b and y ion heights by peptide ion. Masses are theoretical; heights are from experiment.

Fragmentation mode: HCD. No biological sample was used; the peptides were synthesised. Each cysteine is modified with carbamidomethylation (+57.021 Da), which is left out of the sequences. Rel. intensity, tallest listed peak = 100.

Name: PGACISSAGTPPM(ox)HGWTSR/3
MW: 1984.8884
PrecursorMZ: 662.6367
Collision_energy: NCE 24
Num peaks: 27
155.081 6 b2
175.119 5 y1
226.119 11 b3
372.183 5 y6^2
386.149 14 b4
494.227 4 y8^2
499.233 15 b5
542.753 100 y9^2
549.278 5 y4
586.265 5 b6
593.277 7 y10^2
606.299 10 y5
621.788 8 y11^2
657.306 63 y12^2
690.805 3 b14^2
700.822 7 y13^2
743.358 7 y6
744.334 32 b8
800.880 12 y15^2
862.880 2 b17^2
880.896 11 y16^2
890.394 5 y7
902.404 15 b10
916.414 3 y17^2
944.925 12 y18^2
987.447 12 y8
1084.499 20 y9

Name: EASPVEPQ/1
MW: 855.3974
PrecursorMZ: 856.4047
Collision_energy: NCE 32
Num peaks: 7
147.076 21 y1
244.129 100 y2
288.119 4 b3
373.172 5 y3
484.240 10 b5
569.293 12 y5
613.283 12 b6

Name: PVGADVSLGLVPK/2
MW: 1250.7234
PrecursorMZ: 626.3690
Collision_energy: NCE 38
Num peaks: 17
147.113 18 y1
197.128 25 b2
244.166 100 y2
254.150 23 b3
325.187 9 b4
343.234 15 y3
440.214 24 b5
513.340 6 y5
539.282 8 b6
626.314 6 b7
626.424 3 y6
713.456 3 y7
796.420 8 b9
909.504 3 b10
927.551 3 y9
1055.609 13 y11
1154.678 4 y12

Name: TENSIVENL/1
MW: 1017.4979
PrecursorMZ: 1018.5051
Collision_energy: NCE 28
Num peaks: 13
132.102 1 y1
231.098 29 b2
246.145 28 y2
345.140 38 b3
375.187 10 y3
432.173 100 b4
474.256 22 y4
545.257 65 b5
587.340 4 y5
644.325 43 b6
773.368 19 b7
788.415 3 y7
887.411 9 b8

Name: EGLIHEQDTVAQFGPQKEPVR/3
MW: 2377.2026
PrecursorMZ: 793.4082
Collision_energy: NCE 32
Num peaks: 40
175.119 27 y1
187.071 23 b2
300.155 40 b3
314.692 1 y5^2
371.240 59 y3
413.239 3 b4
427.248 44 y7^2
455.759 53 y8^2
500.283 27 y4
512.241 20 b9^2
529.293 36 y9^2
550.298 21 b5
561.775 7 b10^2
593.322 9 y10^2
597.293 3 b11^2
628.378 24 y5
628.841 21 y11^2
678.375 10 y12^2
679.341 19 b6
728.899 13 y13^2
756.436 13 y6
786.412 9 y14^2
807.400 7 b7
850.442 16 y15^2
853.489 61 y7
910.510 100 y8
914.963 41 y16^2
922.427 13 b8
983.492 63 y17^2
1004.492 7 b18^2
1023.474 31 b9
1040.035 7 y18^2
1057.579 69 y9
1122.543 17 b10
1185.637 24 y10
1193.580 24 b11
1256.675 31 y11
1321.638 13 b12
1355.743 1 y12
1525.728 3 b14

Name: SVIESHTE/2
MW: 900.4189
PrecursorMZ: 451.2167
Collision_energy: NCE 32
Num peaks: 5
187.108 63 b2
386.167 34 y3
473.199 48 y4
602.242 65 y5
715.326 100 y6

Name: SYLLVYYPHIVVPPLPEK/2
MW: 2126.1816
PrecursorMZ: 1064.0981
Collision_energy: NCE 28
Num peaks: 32
147.113 4 y1
251.103 12 b2
276.155 1 y2
364.187 39 b3
373.208 45 y3
477.271 31 b4
564.842 3 y10^2
576.339 22 b5
583.345 3 y5
613.369 6 y11^2
680.398 100 y6
694.900 3 y12^2
739.403 18 b6
772.929 1 b13^2
776.432 7 y13^2
779.466 9 y7
825.966 7 y14^2
878.535 7 y8
882.508 5 y15^2
902.466 8 b7
939.050 3 y16^2
991.619 3 y9
1128.678 4 y10
1136.578 4 b9
1225.730 50 y11
1249.662 5 b10
1348.730 7 b11
1388.794 13 y12
1447.798 25 b12
1551.857 13 y13
1650.925 3 y14
1754.988 3 b15

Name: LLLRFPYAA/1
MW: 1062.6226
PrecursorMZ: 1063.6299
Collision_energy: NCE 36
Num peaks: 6
227.175 100 b2
340.259 17 b3
421.208 35 y4
496.361 86 b4
568.277 13 y5
643.429 17 b5

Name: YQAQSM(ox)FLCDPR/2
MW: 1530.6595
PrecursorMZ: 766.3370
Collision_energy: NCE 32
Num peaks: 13
175.119 4 y1
272.172 100 y2
292.129 26 b2
363.166 8 b3
387.199 1 y3
491.225 1 b4
547.229 5 y4
660.313 4 y5
807.382 7 y6
954.417 3 y7
1041.449 10 y8
1169.508 4 y9
1240.545 10 y10

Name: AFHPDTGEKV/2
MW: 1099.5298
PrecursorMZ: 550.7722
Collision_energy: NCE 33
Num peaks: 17
118.086 3 y1
219.113 3 b2
246.181 20 y2
356.172 91 b3
373.190 3 y7^2
375.224 3 y3
432.245 4 y4
441.719 34 y8^2
533.293 23 y5
568.251 8 b5
648.320 9 y6
669.299 3 b6
726.321 10 b7
745.373 100 y7
855.363 37 b8
882.432 10 y8
983.458 3 b9

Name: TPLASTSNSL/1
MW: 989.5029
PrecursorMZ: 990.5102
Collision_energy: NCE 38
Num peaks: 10
132.102 1 y1
199.108 58 b2
219.134 9 y2
312.192 100 b3
333.177 3 y3
383.229 63 b4
420.209 2 y4
470.261 16 b5
571.309 1 b6
608.289 1 y6

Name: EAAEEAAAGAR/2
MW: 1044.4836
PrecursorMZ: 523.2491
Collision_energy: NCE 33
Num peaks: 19
175.119 11 y1
201.087 86 b2
223.130 2 y5^2
246.156 4 y2
258.648 1 y6^2
272.124 16 b3
303.178 32 y3
374.215 48 y4
387.691 1 y8^2
401.167 12 b4
423.209 2 y9^2
445.252 67 y5
516.289 100 y6
530.209 2 b5
601.246 1 b6
645.331 96 y7
774.374 49 y8
845.411 56 y9
916.448 4 y10

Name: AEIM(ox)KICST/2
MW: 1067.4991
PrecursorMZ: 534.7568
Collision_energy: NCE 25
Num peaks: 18
120.066 21 y1
201.087 53 b2
207.098 25 y2
314.171 12 b3
367.128 16 y3
431.712 7 b7^2
434.717 100 y7^2
461.206 10 b4
475.228 7 b8^2
499.238 4 y8^2
589.301 4 b5
608.307 24 y5
702.385 20 b6
755.343 54 y6
862.416 23 b7
868.427 57 y7
949.448 10 b8
997.469 4 y8

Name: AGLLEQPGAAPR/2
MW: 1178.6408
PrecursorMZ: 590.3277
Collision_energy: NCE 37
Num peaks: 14
129.066 2 b2
175.119 3 y1
242.150 40 b3
272.172 11 y2
284.664 4 y6^2
343.209 9 y3
355.234 4 b4
414.246 2 y4
471.267 9 y5
484.277 3 b5
568.320 100 y6
696.379 26 y7
825.421 35 y8
938.505 12 y9